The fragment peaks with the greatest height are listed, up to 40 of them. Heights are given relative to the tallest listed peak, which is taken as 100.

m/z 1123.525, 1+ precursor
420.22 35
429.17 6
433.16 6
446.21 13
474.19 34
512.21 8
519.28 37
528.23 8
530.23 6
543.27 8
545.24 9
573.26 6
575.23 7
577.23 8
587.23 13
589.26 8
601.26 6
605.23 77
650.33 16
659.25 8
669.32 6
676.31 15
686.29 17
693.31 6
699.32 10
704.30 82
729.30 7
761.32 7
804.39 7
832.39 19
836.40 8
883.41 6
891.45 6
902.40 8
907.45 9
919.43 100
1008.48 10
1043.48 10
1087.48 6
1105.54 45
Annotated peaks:
420.22 → y3 +KSW
519.28 → y4 +V
650.33 → y5 +M
836.40 → y6 +W
907.45 → y7 +A
1008.48 → y8 +T
474.19 → b4
605.23 → b5 +M
704.30 → b6 +V
832.39 → b7 +K
919.43 → b8 +S
587.23 → b5-H2O
686.29 → b6-H2O
902.40 → b8-NH3
577.23 → a5
676.31 → a6
804.39 → a7
Matches:
#1 DTAWMVKSW | 0.99
PTMs: none
Formula: C52H74N12O14S
Bonds covered: 8 of 8
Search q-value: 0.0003
Source protein: [F-actin]-monooxygenase MICAL2 (MICAL2, O94851)
Location: 420-428
Organism: Homo sapiens
Observed mass: 1122.518 Da

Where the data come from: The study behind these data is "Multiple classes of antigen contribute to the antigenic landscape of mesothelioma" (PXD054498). Organism of origin: Homo sapiens. The study maps the HLA class I immunopeptidome of mesothelioma to find candidate vaccine antigens such as cancer-testis antigens, endogenous retrovirus peptides and modified peptides. This deposit holds four pleural effusion cell samples, one per patient with epithelioid mesothelioma, each analysed once; there is no control group. These are peptides measured without any protease digest. MS/MS acquired on Bruker Daltonics timsTOF series.